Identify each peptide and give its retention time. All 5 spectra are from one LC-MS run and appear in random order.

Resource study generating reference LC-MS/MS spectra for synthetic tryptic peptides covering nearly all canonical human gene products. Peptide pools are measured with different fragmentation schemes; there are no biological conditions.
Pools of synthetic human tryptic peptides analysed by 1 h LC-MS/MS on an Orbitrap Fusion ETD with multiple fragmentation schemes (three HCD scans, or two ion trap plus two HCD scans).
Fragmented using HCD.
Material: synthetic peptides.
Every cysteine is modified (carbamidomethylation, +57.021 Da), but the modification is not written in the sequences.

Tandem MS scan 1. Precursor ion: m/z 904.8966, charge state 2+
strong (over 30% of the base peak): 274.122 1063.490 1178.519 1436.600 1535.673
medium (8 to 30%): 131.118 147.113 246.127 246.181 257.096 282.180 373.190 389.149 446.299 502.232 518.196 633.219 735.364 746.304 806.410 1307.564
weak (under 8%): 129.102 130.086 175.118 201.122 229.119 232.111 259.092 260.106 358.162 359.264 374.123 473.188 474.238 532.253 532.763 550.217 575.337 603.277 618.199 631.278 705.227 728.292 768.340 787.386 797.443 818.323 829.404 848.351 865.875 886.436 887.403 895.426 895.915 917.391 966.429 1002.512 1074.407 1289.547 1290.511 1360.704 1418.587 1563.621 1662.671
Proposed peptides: {"ICVEEDPCACESLVK": 0.99}
Annotated peaks:
- 147.113: y1 +K
- 246.181: y2 +V
- 359.264: y3 +L
- 446.299: y4 +S
- 575.337: y5 +E
- 735.364: y6 +C
- 806.410: y7 +A
- 966.429: y8 +C
- 1063.490: y9 +P
- 532.253: y9^2
- 1178.519: y10 +D
- 1307.564: y11 +E
- 1436.600: y12 +E
- 1535.673: y13 +V
- 768.340: y13^2
- 848.351: y14^2 +C
- 274.122: b2 +IC
- 373.190: b3 +V
- 502.232: b4 +E
- 631.278: b5 +E
- 746.304: b6 +D
- 1074.407: b9 +PCA
- 1563.621: b13
- 1662.671: b14 +V
- 129.102: y1-18
- 130.086: y1-17
- 1289.547: y11-18
- 1290.511: y11-17
- 1418.587: y12-18
- 728.292: b6-18
- 246.127: a2
- 474.238: a4
- 603.277: a5
- 201.122: int(SL)
- 229.119: int(VE)
- 232.111: int(CV-28)
- 259.092: int(EE)
- 260.106: int(CV)
- 358.162: int(VEE)
- 389.149: int(CVE)
- 473.188: int(VEED)
- 618.199: int(PCACE)
RT (min): 33.5

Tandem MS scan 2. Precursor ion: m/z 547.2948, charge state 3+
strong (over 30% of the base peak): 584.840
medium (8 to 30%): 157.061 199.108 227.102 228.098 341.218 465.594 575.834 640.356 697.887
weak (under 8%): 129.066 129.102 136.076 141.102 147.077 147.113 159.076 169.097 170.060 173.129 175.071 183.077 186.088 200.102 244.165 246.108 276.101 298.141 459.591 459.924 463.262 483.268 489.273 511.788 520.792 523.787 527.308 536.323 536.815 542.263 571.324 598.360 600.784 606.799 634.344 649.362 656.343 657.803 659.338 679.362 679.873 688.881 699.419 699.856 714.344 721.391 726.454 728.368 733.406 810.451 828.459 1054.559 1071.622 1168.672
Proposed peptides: {"SSAPEPPTFKKEPPK": 0.99}
Annotated peaks:
- 147.113: y1 +K
- 244.165: y2 +P
- 341.218: y3 +P
- 598.360: y5 +KE
- 726.454: y6 +K
- 1071.622: y9 +PTF
- 1168.672: y10 +P
- 584.840: y10^2
- 649.362: y11^2 +E
- 697.887: y12^2 +P
- 465.594: y12^3
- 733.406: y13^2 +A
- 489.273: y13^3
- 175.071: b2 +SS
- 246.108: b3 +A
- 129.102: y1-18
- 527.308: y9-18^2
- 575.834: y10-18^2
- 640.356: y11-18^2
- 688.881: y12-18^2
- 157.061: b2-18
- 228.098: b3-18
- 147.077: a2
- 141.102: int(AP-28)
- 159.076: int(SA)
- 169.097: int(AP)
- 199.108: int(PT)
- 227.102: int(PE)
- 298.141: int(APE)
- 571.324: int(PPTFK)
- 699.419: int(PPTFKK)
RT (min): 20.1

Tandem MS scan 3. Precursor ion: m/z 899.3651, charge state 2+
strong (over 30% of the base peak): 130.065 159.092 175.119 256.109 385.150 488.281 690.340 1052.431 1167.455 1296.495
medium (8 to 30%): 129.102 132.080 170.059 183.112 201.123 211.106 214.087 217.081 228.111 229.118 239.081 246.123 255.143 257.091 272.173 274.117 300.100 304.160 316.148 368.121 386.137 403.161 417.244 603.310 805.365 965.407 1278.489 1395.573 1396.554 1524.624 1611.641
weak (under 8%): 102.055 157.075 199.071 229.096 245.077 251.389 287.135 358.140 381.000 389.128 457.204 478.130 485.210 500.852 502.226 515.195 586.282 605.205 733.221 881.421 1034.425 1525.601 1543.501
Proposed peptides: {"WSEVEDSCDSDAIER": 0.99}
Annotated peaks:
- 175.119: y1 +R
- 304.160: y2 +E
- 417.244: y3 +I
- 488.281: y4 +A
- 603.310: y5 +D
- 690.340: y6 +S
- 805.365: y7 +D
- 965.407: y8 +C
- 1052.431: y9 +S
- 1167.455: y10 +D
- 1296.495: y11 +E
- 1395.573: y12 +V
- 1524.624: y13 +E
- 1611.641: y14 +S
- 274.117: b2 +WS
- 403.161: b3 +E
- 502.226: b4 +V
- 287.135: y2-17
- 586.282: y5-17
- 1034.425: y9-18
- 1278.489: y11-18
- 256.109: b2-18
- 385.150: b3-18
- 246.123: a2
- 199.071: int(SE-18)
- 201.123: int(EV-28)
- 211.106: int(EV-18)
- 217.081: int(SE)
- 229.118: int(EV)
- 245.077: int(ED)
- 316.148: int(SEV)
- 389.128: int(DSDA)
- 102.055: imm(E)
- 159.092: imm(W)
RT (min): 28.6

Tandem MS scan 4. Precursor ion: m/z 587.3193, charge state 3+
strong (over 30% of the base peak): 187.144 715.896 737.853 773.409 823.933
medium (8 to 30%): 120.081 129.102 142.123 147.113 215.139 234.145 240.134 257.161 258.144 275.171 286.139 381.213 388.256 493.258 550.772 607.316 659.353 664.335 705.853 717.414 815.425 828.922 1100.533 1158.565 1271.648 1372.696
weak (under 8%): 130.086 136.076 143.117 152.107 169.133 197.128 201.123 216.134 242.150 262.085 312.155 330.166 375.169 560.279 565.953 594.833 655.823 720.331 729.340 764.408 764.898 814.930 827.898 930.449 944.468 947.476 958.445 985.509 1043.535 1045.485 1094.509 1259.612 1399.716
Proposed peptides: {"LTDIERESVESLIQK": 0.99}
Annotated peaks:
- 147.113: y1 +K
- 275.171: y2 +Q
- 388.256: y3 +I
- 717.414: y6 +ESL
- 594.833: y10^2
- 659.353: y11^2 +E
- 715.896: y12^2 +I
- 773.409: y13^2 +D
- 823.933: y14^2 +T
- 215.139: b2 +LT
- 330.166: b3 +D
- 944.468: b8
- 1043.535: b9 +V
- 1259.612: b11 +ES
- 1372.696: b12 +L
- 129.102: y1-18
- 130.086: y1-17
- 257.161: y2-18
- 258.144: y2-17
- 764.408: y13-18^2
- 764.898: y13-17^2
- 814.930: y14-18^2
- 815.425: y14-17^2
- 197.128: b2-18
- 312.155: b3-18
- 187.144: a2
- 201.123: int(SL)
- 242.150: int(IQ)
RT (min): 38.1

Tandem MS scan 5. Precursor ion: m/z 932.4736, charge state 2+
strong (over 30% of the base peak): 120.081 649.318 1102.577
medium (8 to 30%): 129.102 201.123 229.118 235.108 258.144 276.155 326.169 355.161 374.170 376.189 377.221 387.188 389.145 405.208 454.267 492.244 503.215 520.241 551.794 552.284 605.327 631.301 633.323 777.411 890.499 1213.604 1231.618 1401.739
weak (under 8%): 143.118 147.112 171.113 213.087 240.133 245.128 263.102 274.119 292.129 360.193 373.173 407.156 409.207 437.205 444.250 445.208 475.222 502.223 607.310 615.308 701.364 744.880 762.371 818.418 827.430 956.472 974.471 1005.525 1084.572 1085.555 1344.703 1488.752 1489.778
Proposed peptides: {"LDFSGIEPDIKPFEEK": 0.99}
Annotated peaks:
- 147.112: y1 +K
- 276.155: y2 +E
- 649.318: y5 +PFE
- 777.411: y6 +K
- 890.499: y7 +I
- 1005.525: y8 +D
- 1102.577: y9 +P
- 551.794: y9^2
- 1231.618: y10 +E
- 1344.703: y11 +I
- 1401.739: y12 +G
- 701.364: y12^2
- 1488.752: y13 +S
- 744.880: y13^2
- 818.418: y14^2 +F
- 229.118: b2 +LD
- 376.189: b3 +F
- 520.241: b5 +SG
- 633.323: b6 +I
- 762.371: b7 +E
- 129.102: y1-18
- 258.144: y2-18
- 387.188: y3-18
- 631.301: y5-18
- 1084.572: y9-18
- 1085.555: y9-17
- 1213.604: y10-18
- 607.310: y10-18^2
- 445.208: b4-18
- 502.223: b5-18
- 615.308: b6-18
- 201.123: a2
- 492.244: a5
- 605.327: a6
- 143.118: int(GI-28)
- 171.113: int(GI)
- 213.087: int(PD)
- 235.108: int(FS)
- 245.128: int(PF)
- 263.102: int(DF)
- 274.119: int(FSG-18)
- 292.129: int(FSG)
- 326.169: int(PDI)
- 374.170: int(PFE)
- 407.156: int(DFSG)
- 454.267: int(PDIK)
- 503.215: int(PFEE)
- 120.081: imm(F)
RT (min): 45.2